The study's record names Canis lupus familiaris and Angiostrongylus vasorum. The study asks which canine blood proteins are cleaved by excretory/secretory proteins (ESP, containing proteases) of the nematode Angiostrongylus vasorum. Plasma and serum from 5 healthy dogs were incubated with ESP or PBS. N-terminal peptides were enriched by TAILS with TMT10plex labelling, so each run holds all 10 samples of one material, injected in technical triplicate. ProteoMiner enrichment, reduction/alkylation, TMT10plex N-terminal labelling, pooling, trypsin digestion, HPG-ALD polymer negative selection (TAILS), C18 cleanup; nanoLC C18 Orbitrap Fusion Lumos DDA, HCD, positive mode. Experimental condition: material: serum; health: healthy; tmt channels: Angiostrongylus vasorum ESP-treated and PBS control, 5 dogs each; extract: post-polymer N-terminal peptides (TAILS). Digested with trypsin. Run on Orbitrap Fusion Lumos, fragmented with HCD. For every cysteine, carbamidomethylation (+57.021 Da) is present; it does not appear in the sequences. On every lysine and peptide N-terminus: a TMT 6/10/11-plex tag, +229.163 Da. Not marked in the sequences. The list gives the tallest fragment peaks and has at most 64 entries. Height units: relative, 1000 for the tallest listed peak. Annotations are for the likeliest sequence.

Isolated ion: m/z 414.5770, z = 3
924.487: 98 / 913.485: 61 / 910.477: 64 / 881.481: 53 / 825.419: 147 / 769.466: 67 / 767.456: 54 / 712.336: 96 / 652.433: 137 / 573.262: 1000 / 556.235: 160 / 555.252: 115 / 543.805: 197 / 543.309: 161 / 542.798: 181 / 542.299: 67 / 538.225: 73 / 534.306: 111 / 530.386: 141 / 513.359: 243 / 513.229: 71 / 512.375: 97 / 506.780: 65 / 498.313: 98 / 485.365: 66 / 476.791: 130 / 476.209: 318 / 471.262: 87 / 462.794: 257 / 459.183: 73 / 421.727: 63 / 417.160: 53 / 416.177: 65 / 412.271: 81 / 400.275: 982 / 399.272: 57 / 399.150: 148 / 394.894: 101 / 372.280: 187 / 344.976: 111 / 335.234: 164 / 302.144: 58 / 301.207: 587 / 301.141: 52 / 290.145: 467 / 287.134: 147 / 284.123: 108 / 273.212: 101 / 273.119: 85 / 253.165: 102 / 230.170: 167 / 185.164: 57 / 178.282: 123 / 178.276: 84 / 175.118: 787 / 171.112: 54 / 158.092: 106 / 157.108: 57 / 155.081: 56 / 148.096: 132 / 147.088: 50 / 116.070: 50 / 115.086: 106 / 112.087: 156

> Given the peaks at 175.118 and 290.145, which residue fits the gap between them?
The gap amounts to 115.027; the matching residue is aspartate (D) at residue mass 115.027.

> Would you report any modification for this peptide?
The answer is no.

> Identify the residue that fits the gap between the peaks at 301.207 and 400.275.
Measured gap 99.068 versus residue mass 99.068: a match to valine (V).

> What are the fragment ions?
175.12 -> y1 +R | 290.15 -> y2 +D | 476.21 -> y4 +GE | 573.26 -> y5 +P | 287.13 -> y5^2+ | 421.73 -> y7^2+ +IR | 471.26 -> y8^2+ +V | 301.21 -> b1 +A | 400.28 -> b2 +V | 513.36 -> b3 +I | 335.23 -> b4^2+ +R | 412.27 -> b6^2+ +PG | 476.79 -> b7^2+ +E | 534.31 -> b8^2+ +D | 157.11 -> y1-18 | 158.09 -> y1-17 | 273.12 -> y2-17 | 459.18 -> y4-17 | 555.25 -> y5-18 | 556.24 -> y5-17 | 712.34 -> y6-17 | 825.42 -> y7-17 | 924.49 -> y8-17 | 652.43 -> b4-17 | 273.21 -> a1 | 372.28 -> a2 | 485.37 -> a3 | 155.08 -> PG internal | 284.12 -> PGE internal | 399.15 -> PGED internal | 112.09 -> R-17 immonium | 230.17 -> tag ion

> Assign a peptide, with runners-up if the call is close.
{"AVIRPGEDR": 0.99}

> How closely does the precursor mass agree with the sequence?
Calc. m/z 414.5770, error +0.1 ppm.